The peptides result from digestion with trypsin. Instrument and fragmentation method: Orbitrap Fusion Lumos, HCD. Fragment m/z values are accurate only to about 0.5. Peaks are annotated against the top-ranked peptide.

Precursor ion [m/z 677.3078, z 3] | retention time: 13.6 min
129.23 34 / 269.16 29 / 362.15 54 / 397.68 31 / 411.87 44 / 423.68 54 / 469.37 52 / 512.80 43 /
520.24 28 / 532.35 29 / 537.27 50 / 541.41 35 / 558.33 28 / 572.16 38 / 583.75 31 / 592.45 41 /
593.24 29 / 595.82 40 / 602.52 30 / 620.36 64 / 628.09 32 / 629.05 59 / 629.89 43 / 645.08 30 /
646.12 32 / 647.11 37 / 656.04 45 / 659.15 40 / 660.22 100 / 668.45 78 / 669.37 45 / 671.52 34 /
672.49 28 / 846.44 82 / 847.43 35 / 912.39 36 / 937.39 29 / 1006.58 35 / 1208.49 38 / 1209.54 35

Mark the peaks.
620.36 → y(5)
846.44 → y(7)
423.68 → y(7)(2+)
1006.58 → y(9)
1208.49 → y(11)
537.27 → b(4)
269.16 → b(4)(2+)
362.15 → b(5)(2+)
411.87 → b(6)(2+)
937.39 → b(7)
469.37 → b(7)(2+)
512.80 → b(8)(2+)
541.41 → b(9)(2+)
520.24 → b(4)-NH3
532.35 → b(9)-H2O(2+)
671.52 → precursor-H2O(3+)
847.43 → y(7)+i
1209.54 → y(11)+i

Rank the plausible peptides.
1. HRQDWVDSGCPEESKEK (99%)

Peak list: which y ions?
y5, y7, y9 and y11.